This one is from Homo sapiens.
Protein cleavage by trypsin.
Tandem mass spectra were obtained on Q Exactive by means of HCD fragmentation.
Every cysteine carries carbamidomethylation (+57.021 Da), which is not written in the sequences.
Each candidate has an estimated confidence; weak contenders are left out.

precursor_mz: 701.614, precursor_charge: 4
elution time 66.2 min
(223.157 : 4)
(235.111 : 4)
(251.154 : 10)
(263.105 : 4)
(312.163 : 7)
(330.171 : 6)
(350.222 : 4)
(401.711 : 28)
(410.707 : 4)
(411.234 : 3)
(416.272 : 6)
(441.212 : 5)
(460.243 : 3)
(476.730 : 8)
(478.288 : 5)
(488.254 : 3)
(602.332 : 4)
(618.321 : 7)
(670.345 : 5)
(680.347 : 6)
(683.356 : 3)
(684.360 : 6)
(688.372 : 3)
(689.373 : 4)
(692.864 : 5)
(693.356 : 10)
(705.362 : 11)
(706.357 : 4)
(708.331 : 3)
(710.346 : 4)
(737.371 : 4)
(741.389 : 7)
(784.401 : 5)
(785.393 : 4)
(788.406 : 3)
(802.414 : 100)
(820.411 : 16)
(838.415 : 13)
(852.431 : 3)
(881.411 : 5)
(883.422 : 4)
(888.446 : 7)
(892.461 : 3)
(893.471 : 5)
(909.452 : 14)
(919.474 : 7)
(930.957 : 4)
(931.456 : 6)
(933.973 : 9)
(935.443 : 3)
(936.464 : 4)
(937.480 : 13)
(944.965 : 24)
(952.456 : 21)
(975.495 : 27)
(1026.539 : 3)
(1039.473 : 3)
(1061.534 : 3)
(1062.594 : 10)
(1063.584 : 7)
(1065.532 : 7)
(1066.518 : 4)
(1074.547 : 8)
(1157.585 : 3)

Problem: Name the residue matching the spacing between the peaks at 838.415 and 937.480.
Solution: The distance between the peaks is 99.065, which fits the residue mass of valine (V), 99.068.

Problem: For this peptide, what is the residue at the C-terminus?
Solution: Arginine, written R.

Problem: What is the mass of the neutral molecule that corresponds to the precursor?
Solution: Computed: 2802.427 Da. Method: (m/z − 1.00728) × 4.

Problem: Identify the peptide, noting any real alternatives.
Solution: HLVQSDGTVPFWAHAGNAIPSSDQIR - 99%

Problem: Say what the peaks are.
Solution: a2 at 223.157, b2 at 251.154, b3 at 350.222, y7^2 at 401.711, b8-18^2 at 410.707, y3 at 416.272, b9-18^2 at 460.243, b4 at 478.288, y5 at 618.321, b6 at 680.347, y13^2 at 683.356, b12^2 at 684.360, y6 at 705.362, y14-17^2 at 710.346, b7 at 737.371, y7-18 at 784.401, y7-17 at 785.393, b14^2 at 788.406, y7 at 802.414, b8-18 at 820.411, b8 at 838.415, b16^2 at 852.431, b17^2 at 909.452, b9-18 at 919.474, y17^2 at 933.973, b18-17^2 at 936.464, b9 at 937.480, b18^2 at 944.965, y11 at 1157.585